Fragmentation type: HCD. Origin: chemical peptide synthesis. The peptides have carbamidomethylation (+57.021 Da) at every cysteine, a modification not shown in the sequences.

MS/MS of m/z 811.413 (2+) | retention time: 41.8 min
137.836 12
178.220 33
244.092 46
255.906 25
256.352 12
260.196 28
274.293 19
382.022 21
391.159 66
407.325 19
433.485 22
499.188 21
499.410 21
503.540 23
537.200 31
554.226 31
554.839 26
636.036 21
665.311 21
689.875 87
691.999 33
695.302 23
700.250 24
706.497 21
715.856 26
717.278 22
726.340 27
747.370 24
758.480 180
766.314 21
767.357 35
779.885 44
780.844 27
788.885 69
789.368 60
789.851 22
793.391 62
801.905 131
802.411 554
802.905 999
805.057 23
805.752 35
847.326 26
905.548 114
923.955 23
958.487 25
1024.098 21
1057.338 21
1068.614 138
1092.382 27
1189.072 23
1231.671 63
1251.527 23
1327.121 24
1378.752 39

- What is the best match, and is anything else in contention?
  QDFYYFPSVSKLK
Assignment confidence: near certain
Also possible: none

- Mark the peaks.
  244.092: b2; 260.196: y2; 391.159: b3; 537.200: b4-NH3; 554.226: b4; 689.875: y11^2; 700.250: b5-NH3; 717.278: b5; 758.480: y7; 802.411: p-H2O^2; 802.905: p-NH3^2; 847.326: b6-NH3; 905.548: y8; 1068.614: y9; 1231.671: y10; 1378.752: y11

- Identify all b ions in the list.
  b2, b3, b4 and b5.

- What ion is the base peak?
  That peak, m/z 802.905, is p-NH3^2: the whole peptide after loss of ammonia.